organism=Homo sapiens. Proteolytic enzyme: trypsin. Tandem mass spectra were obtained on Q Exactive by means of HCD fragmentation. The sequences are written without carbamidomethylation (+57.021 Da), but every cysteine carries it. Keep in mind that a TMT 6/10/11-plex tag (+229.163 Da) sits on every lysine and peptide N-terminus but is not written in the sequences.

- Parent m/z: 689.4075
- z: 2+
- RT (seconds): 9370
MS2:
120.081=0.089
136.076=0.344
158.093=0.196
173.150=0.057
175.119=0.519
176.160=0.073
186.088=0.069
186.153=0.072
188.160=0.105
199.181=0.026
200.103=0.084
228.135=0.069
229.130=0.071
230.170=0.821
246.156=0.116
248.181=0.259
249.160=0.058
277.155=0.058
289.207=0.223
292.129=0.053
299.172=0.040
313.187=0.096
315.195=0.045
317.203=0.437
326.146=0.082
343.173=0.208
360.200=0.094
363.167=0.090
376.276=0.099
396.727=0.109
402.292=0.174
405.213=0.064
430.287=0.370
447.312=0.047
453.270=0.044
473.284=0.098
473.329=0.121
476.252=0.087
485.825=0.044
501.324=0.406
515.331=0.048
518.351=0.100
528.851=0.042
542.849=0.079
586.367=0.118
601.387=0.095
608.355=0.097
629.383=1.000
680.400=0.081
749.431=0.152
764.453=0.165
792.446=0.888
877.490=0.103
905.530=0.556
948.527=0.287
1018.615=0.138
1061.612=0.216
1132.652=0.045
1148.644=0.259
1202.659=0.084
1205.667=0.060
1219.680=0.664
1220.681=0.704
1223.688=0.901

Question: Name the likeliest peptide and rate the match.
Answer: SLAQYLINAR
Conf.: 99%
Alternative assignments: none found

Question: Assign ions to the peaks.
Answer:
b4 629.383
b5 792.446
whole tag 230.170
b6 905.530
y1 175.119
b1 317.203
b3 501.324
b2 430.287
immonium Y 136.076
y8 948.527
a1 289.207
y9 1061.612
y3-NH3 343.173
y1-NH3 158.093
a2 402.292
a5 764.453
y6 749.431
b7 1018.615
a3 473.329
y5 586.367
y2 246.156
y7 877.490
y4 473.284
int. LAQ 313.187
a4 601.387
y3 360.200
int. AQY 363.167
int. LAQY 476.252
int. AQ 200.103
prec-H2O^2 680.400
y2-NH3 229.130
int. NA 186.088
int. IN 228.135
int. QYL 405.213
int. YL-CO 249.160
int. YL 277.155
int. QY 292.129
b8 1132.652
int. INA 299.172

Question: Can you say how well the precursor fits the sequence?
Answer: The computed m/z is 689.4062; the error is therefore +1.9 ppm.

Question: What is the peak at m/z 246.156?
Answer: Ion: y2. m/z: 246.156. Corresponds to the last 2 residues (AR), charge 1+.

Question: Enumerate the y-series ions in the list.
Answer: y1, y2, y3, y4, y5, y6, y7, y8 and y9.

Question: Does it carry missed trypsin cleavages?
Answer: It has none.